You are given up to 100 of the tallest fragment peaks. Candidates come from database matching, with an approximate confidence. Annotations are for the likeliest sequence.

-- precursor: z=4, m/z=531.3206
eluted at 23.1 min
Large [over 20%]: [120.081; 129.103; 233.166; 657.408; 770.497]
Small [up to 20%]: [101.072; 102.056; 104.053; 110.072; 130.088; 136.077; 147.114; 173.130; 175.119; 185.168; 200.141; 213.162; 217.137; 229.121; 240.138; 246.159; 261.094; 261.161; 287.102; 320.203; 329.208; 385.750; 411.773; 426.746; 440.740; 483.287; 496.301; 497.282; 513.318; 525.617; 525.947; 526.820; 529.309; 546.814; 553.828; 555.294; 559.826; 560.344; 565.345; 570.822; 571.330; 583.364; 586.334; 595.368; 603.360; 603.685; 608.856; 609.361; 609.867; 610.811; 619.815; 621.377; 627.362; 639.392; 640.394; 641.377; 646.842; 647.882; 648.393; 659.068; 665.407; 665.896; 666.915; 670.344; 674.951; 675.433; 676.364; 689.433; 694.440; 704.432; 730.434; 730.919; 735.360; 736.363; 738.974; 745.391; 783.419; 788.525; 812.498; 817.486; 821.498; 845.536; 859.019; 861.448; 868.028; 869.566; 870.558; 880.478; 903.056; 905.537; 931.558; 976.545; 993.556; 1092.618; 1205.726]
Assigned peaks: {"101.072": "immonium Q", "102.056": "immonium E", "120.081": "immonium F", "129.103": "y1-H2O", "130.088": "y1-NH3", "147.114": "y1", "185.168": "internal LV-CO", "213.162": "internal LV", "233.166": "a2", "261.161": "b2", "287.102": "internal GDN", "320.203": "y5-H2O^2", "329.208": "y5^2", "385.750": "y6^2", "526.820": "p-H2O^4", "560.344": "y4", "570.822": "b10^2", "621.377": "y16^3", "627.362": "b11^2", "639.392": "y5-H2O", "640.394": "y5-NH3", "657.408": "y5", "659.068": "y17^3", "674.951": "y11^2", "738.974": "y12^2", "770.497": "y6", "788.525": "y13^2", "845.536": "y14^2", "869.566": "y7", "903.056": "y15^2", "931.558": "y16^2"}
Best hit: FLGDNVQRPLLVLPERKK 99%
PTMs: none
Monoisotopic mass: 2121.2422 Da
Backbone bonds with an ion: 13 of 17
Source protein: Dihydroprymidine dehydrogenase domain II, 4Fe-4S cluster (DEACI_4127, A0A8S0WRH5)
Measured neutral mass: 2121.253 Da

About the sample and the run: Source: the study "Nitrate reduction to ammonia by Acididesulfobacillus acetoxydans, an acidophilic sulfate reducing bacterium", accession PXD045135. The sample originates from Acididesulfobacillus acetoxydans. Sample conditions: strain: DSM 29876; material: cells; medium: anoxic basal medium with glycerol and yeast extract; time: mid-exponential phase; treatment: sulfate as electron acceptor (20 mM sulfate). enzyme=trypsin. Precursors were fragmented using HCD; instrument: Orbitrap Exploris 480.